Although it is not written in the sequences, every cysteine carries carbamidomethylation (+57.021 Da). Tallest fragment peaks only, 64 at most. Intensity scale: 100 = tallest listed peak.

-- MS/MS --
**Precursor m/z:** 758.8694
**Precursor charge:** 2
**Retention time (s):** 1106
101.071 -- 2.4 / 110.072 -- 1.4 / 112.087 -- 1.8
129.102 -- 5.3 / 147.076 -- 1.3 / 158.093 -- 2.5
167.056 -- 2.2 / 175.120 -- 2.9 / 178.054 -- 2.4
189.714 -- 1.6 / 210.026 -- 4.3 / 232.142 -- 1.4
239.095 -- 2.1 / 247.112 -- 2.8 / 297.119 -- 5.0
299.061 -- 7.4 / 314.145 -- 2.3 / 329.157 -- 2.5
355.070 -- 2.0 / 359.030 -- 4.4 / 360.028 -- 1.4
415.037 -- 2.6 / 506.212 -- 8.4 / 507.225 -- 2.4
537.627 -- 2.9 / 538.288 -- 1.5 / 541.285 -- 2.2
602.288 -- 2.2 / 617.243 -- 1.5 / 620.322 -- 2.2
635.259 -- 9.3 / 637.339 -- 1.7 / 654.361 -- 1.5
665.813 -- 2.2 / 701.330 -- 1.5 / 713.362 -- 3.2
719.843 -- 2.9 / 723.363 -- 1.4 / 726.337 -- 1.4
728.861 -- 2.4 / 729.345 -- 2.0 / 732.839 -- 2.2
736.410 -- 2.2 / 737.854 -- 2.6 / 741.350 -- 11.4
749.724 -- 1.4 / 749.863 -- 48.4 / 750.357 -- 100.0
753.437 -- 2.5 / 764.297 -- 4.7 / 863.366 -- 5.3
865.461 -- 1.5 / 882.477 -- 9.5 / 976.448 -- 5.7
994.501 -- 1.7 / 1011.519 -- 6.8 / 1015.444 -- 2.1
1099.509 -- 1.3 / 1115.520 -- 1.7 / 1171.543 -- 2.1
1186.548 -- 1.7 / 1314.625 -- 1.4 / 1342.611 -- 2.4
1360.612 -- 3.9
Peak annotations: y1 175.120 | y2 232.142 | y4 506.212 | y5 635.259 | y6 764.297 | y7 863.366 | y8 976.448 | b3 314.145 | b5 541.285 | b6 654.361 | b7 753.437 | b8 882.477 | b9 1011.519 | b10 1171.543 | b12 1342.611 | y3-NH3 329.157 | y5-H2O 617.243 | y9-NH3 1115.520 | y10-NH3 1186.548 | y11-NH3 1314.625 | b3-NH3 297.119 | b6-NH3 637.339 | b7-NH3 736.410 | b8-NH3 865.461 | b9-NH3 994.501 | a1 101.071 | a2 158.093 | parent-H2O++ 749.863 | parent-NH3++ 750.357 | immonium R-NH3 112.087
Candidates, best first:
1) QGQARLVEECNGR: 0.99
Modifications: only the fixed ones
Calculated mass: 1515.7212 Da
Precursor error: +2.0 ppm
Explained intensity: 72%
Bonds covered: 9 of 12
From protein: Phosphatidylserine lipase ABHD16A (ABHD16A, O95870)
Species: Homo sapiens
Cleavage: one end was not made by the enzyme

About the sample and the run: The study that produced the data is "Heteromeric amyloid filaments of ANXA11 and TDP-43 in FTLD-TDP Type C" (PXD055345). The material is from Homo sapiens. Sample conditions: material: prefrontal cortex, sarkosyl-insoluble filament extract; clinical group: FTLD-TDP type C; extract: sarkosyl-insoluble, chymotrypsin digest; fraction: 1. The digestion used chymotrypsin. Spectra were acquired by HCD fragmentation; the instrument was Q Exactive Plus.